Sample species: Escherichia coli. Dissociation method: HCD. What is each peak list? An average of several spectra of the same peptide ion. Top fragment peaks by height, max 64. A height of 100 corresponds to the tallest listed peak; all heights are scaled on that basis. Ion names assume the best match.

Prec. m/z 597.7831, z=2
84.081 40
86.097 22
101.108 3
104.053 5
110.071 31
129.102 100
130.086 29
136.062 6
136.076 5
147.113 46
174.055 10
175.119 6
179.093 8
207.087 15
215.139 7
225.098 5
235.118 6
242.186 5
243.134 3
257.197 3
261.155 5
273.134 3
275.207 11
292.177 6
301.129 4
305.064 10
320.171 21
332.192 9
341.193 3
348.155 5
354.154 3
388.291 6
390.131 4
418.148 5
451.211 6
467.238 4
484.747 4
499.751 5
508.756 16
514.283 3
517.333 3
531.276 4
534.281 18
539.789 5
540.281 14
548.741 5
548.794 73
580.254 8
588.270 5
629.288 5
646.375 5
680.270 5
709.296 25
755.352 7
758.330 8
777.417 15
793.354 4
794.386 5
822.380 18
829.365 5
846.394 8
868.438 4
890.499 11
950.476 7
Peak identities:
imm(K-NH3)	84.08
imm(L/I)	86.10
imm(K)	101.11
imm(M)	104.05
imm(H)	110.07
y1-H2O	129.10
y1-NH3	130.09
y1	147.11
b2-H3PO4	207.09
internal EL-CO	215.14
internal LK	242.19
internal EL	243.13
y2-H2O	257.20
y2	275.21
b2	305.06
b3-H3PO4	320.17
y3	388.29
internal MEE	390.13
b3	418.15
b4-H3PO4	451.21
y8(2+)	514.28
y4	517.33
p-H3PO4(2+)	548.79
b5-H3PO4	580.25
y5	646.38
b6-H3PO4	709.30
y6	777.42
b7-H3PO4	822.38
y7	890.50
b8-H3PO4	950.48
First choice: S[Phospho]HLMEELKK (prob. 99%)
Modified residues: phosphorylation on S1
Explained intensity: 72%
Organism: Escherichia coli
Order taken from the database: none